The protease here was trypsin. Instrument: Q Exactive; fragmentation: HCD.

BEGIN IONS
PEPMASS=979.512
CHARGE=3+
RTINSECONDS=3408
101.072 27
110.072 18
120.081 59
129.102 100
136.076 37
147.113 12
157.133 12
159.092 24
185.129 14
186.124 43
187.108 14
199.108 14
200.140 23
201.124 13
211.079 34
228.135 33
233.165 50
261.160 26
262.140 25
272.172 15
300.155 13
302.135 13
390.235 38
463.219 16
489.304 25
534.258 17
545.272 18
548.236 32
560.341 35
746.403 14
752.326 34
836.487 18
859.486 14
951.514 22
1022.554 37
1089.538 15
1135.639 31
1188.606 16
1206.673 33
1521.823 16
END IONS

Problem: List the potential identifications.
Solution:
1. LFGKWNLDDVQVSDIALADYIAVKDK 0.90

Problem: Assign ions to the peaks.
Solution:
* 101.072 = imm(Q)
* 120.081 = imm(F)
* 129.102 = y1-H2O+
* 136.076 = imm(Y)
* 147.113 = y1+
* 157.133 = internal IA-CO
* 159.092 = imm(W)
* 185.129 = internal IA
* 186.124 = internal GK
* 187.108 = y3-NH3++
* 200.140 = internal NL-CO
* 228.135 = internal NL
* 233.165 = a2+
* 261.160 = b2+
* 262.140 = y2+
* 300.155 = internal DIA
* 302.135 = internal VSD
* 390.235 = y3+
* 463.219 = internal LADY
* 489.304 = y4+
* 545.272 = b9++
* 560.341 = y5+
* 746.403 = b6+
* 836.487 = y7+
* 859.486 = b7+
* 951.514 = y8+
* 1022.554 = y9+
* 1089.538 = b9+
* 1135.639 = y10+
* 1188.606 = b10+
* 1206.673 = y11+
* 1521.823 = y14+

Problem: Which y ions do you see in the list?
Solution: y1, y2, y3, y4, y5, y7, y8, y9, y10, y11 and y14.

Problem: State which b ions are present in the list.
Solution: b2, b6, b7, b9 and b10.